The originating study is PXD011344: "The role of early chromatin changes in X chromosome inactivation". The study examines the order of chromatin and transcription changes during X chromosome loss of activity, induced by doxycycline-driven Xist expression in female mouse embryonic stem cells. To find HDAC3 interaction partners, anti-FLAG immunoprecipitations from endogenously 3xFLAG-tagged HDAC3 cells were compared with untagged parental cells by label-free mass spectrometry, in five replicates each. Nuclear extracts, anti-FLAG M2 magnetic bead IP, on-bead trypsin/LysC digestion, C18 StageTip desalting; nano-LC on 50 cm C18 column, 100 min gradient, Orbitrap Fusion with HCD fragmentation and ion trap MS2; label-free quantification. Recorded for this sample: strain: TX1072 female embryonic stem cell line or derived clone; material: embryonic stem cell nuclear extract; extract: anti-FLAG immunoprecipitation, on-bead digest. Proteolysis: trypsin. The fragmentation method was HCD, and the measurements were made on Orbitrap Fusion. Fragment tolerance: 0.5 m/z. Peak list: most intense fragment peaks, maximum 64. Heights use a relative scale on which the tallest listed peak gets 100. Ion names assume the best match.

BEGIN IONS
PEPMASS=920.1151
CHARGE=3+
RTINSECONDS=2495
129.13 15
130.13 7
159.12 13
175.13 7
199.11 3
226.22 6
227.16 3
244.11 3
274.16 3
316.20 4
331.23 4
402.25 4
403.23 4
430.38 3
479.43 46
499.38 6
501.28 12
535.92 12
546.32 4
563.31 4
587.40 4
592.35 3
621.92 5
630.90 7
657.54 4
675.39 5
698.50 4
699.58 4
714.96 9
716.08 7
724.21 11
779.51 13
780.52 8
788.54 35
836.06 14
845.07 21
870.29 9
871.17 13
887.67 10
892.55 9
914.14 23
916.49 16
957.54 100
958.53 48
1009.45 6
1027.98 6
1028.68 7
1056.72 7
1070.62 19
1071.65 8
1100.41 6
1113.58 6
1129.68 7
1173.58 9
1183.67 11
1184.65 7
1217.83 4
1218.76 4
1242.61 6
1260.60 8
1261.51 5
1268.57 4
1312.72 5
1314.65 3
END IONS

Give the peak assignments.
- 957.54: y8+
- 958.53: y8+ M+1
- 479.43: y8++
- 788.54: b14++
- 914.14: prec-H2O+++
- 845.07: b15++
- 1070.62: y9+
- 836.06: b15-H2O++
- 779.51: b14-H2O++
- 159.12: imm. W
- 501.28: b4+
- 535.92: y9++
- 724.21: b13++
- 1183.67: y10+
- 714.96: b13-H2O++
- 1173.58: b11+
- 892.55: b16-H2O++
- 1071.65: y9+ M+1
- 1260.60: b12+
- 630.90: b12++
- 175.13: y1+
- 1129.68: y20++
- 226.22: b2-H2O+
- 1242.61: b12-H2O+
- 1261.51: b12+ M+1
- 621.92: b12-H2O++
- 1312.72: y11+
- 675.39: y5+
- 587.40: b11++
- 402.25: y6++
- 546.32: y4+
- 592.35: y10++
- 244.11: b2+

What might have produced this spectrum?
SREQPQSSSGESWELLPGKEELER
Conf.: secure

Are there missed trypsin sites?
2, namely after R2 and K19.

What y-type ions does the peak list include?
y1, y4, y5, y6, y8, y9, y10, y11 and y20.

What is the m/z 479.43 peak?
m/z 479.43: y8++, the last 8 residues (PGKEELER), charge 2+.